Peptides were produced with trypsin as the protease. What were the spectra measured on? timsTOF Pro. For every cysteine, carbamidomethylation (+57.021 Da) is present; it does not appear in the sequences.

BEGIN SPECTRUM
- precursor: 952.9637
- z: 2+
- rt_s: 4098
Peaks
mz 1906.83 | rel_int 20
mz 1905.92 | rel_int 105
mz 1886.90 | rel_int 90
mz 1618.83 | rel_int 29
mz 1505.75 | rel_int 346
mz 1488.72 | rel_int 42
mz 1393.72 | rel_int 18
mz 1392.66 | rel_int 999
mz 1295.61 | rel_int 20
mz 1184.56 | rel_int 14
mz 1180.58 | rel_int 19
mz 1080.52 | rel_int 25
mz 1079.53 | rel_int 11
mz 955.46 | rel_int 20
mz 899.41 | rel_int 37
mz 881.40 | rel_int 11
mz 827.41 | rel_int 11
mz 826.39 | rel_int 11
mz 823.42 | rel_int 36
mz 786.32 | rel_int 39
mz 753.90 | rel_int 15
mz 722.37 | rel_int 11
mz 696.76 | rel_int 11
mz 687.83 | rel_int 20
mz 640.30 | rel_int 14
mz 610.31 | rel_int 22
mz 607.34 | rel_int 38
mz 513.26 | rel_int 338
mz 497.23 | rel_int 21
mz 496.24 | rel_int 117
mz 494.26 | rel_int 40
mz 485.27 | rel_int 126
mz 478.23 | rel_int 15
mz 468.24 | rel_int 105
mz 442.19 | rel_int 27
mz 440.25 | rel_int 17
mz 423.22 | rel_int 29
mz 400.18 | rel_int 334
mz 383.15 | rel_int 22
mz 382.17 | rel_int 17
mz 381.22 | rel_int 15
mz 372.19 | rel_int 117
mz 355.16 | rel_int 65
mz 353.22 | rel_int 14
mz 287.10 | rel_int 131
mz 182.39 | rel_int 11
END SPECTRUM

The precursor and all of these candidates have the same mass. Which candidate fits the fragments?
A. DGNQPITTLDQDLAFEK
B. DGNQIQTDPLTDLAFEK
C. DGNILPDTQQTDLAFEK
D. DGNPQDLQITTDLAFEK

Option: C; peptide: DGNILPDTQQTDLAFEK. Matched b and y fragment ions: 7 for A, 7 for B, 16 for C and 8 for D.

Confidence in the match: 99%
Assigned peaks:
1392.66 y12
1505.75 y13
513.26 b5
400.18 b4
287.10 b3
485.27 a5
372.19 a4
496.24 b5-NH3
1488.72 y13-NH3
494.26 y4
607.34 y5
823.42 y7
1618.83 y14
423.22 y3
442.19 int(PDTQ)
610.31 b6
383.15 b4-NH3
687.83 y12-H2O++
1295.61 y11
1180.58 y10
382.17 b4-H2O
1079.53 y9
722.37 y6
826.39 b8